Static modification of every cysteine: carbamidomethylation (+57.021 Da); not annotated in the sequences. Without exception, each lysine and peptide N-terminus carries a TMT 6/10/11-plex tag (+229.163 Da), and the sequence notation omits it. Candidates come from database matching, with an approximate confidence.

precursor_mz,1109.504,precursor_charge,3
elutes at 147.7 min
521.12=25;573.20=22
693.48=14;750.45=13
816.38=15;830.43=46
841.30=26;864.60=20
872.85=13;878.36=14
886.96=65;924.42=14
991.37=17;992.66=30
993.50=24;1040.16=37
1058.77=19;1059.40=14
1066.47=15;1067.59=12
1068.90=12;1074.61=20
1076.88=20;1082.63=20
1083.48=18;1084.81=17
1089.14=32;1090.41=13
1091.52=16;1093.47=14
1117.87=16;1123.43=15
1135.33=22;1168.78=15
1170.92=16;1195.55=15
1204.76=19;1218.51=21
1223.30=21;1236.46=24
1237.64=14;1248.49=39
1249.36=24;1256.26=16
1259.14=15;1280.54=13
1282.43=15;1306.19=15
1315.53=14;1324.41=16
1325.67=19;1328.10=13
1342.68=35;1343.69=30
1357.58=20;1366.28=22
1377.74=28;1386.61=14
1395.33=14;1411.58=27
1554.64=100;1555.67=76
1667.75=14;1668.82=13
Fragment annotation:
m/z 1082.63: y9+
m/z 1195.55: y10+ +I
m/z 1342.68: y11+ +F
m/z 1554.64: y13+ +PD
m/z 1667.75: y14+ +L
m/z 1040.16: y17++ +HNC
m/z 1168.78: y20++ +SGI
m/z 1377.74: y23++ +ECE
m/z 573.20: b3+ +DID
m/z 991.37: b6+ +ECE
m/z 1135.33: b8+ +SG
m/z 1248.49: b9+ +I
m/z 693.48: b10++ +H
m/z 830.43: b12++ +NC
m/z 886.96: b13++ +L
m/z 1066.47: b16++ +PDF
m/z 1123.43: b17++ +I
m/z 1357.58: a10+
m/z 750.45: b11++ or y19+++
m/z 1249.36: b9+ iso1
m/z 1343.69: y11+ iso1
m/z 1555.67: y13+ iso1
m/z 1668.82: y14+ iso1
Interpretation: DIDECESGIHNCLPDFICQNTLGSFR, 0.90
Chemical formula: C137[13C]4H217N38[15N]O48S3 | Calculated mass: 3325.5005 Da | Share of listed intensity explained: 49% | Stretches of unproven order: D1-D3, E4-E6, S7-G8, N11-C12, P14-D15, C18-R26

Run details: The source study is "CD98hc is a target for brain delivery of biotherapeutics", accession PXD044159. The sample under study is from Homo sapiens. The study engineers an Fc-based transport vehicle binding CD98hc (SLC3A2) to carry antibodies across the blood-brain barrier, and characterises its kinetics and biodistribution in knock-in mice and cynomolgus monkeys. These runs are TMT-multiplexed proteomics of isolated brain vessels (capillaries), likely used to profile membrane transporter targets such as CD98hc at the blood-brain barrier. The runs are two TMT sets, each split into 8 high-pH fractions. The digesting enzyme was trypsin. Fragmentation by CID; spectra measured on Orbitrap Fusion. Low-resolution MS/MS; allow 0.5 m/z on fragment masses.